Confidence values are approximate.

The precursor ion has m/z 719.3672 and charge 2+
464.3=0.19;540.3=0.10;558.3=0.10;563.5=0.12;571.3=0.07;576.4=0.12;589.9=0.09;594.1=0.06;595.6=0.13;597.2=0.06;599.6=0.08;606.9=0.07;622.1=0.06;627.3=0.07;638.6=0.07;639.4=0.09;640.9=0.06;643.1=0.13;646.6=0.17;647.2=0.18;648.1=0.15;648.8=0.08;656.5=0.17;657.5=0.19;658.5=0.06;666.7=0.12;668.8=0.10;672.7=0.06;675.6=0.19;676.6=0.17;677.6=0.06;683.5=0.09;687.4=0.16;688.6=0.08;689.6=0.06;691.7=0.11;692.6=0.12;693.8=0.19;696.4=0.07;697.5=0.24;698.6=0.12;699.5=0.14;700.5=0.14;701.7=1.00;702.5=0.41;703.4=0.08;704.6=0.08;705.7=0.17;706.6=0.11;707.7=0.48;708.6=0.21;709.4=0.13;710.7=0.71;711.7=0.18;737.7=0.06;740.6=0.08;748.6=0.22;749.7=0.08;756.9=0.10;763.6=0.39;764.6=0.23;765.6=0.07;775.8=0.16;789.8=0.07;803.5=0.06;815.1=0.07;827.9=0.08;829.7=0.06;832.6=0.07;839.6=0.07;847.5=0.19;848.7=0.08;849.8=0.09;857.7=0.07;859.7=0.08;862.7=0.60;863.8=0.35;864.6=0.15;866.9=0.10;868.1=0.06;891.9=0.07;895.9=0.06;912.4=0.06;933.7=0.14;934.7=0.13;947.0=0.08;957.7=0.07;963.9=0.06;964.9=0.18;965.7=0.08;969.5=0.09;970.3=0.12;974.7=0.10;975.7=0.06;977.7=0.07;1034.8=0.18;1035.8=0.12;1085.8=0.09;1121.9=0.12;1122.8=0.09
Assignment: SSAASTAVSIVDAMK
How sure: 0.99
Modifications: none
Formula: C59H104N16O23S
Precursor error: +1.2 ppm
Share of listed intensity explained: 29%
Backbone bonds with an ion: 8 of 14
Neutral mass: 1436.720 Da
Fragment annotation:
y4: 464.3
y5: 563.5
y6: 676.6
y7: 763.6
y8: 862.7
y9: 933.7
y10: 1034.8
y11: 1121.9
b7: 576.4
b8: 675.6
b11: 974.7
b8-H2O: 657.5
precursor-H2O++: 710.7
y6 isotope: 677.6
y7 isotope: 764.6
y8 isotope: 863.8
b11 isotope: 975.7
y10 isotope: 1035.8
y11 isotope: 1122.8

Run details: The biological material was derived from Selaginella moellendorffii. Peptides were produced with trypsin as the protease. Data acquired on Orbitrap Fusion Lumos. The fragment scans are low resolution (about ±0.5 m/z).